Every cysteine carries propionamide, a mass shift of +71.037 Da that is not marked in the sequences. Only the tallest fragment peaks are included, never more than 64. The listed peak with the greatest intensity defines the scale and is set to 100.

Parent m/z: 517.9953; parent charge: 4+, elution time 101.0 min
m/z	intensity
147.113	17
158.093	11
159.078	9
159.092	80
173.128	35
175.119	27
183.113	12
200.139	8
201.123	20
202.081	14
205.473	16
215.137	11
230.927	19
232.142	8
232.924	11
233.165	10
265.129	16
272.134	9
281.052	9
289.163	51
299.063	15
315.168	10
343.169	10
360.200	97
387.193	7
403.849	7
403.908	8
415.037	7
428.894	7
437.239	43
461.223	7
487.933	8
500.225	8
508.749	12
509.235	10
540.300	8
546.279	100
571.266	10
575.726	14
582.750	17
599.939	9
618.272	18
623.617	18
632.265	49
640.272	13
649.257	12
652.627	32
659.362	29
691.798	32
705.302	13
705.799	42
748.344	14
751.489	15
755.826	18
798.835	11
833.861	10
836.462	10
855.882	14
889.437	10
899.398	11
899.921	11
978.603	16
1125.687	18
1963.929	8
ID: LSASSLTMESFAFLWAGGR with a potassium ion in place of a proton (+37.956 Da); the site is not settled
How sure: very likely, 90%
Next best: none
Protein match: Heterogeneous nuclear ribonucleoprotein U (HNRNPU, Q00839) | Precursor neutral mass: 2067.952 Da
Marked peaks:
- 158.093: y1-NH3
- 159.078: int(SA)
- 159.092: imm(W)
- 173.128: a2
- 175.119: y1
- 183.113: b2-H2O
- 201.123: b2
- 215.137: int(LT)
- 232.142: y2
- 265.129: y5-NH3++
- 272.134: y3-NH3
- 289.163: y3
- 343.169: y4-NH3
- 360.200: y4
- 546.279: y5
- 659.362: y6
- 705.302: y12++
- 755.826: y13++
- 855.882: y15++
- 899.398: y16++

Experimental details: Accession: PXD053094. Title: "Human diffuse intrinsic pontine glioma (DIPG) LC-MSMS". The sample was taken from Homo sapiens. Experimental condition: material: anti-Flag immunoprecipitate from whole-cell lysate; extract: Flag affinity pull-down, SDS-PAGE gel bands. Proteolysis: trypsin. The fragmentation method was HCD, and the measurements were made on Q Exactive HF.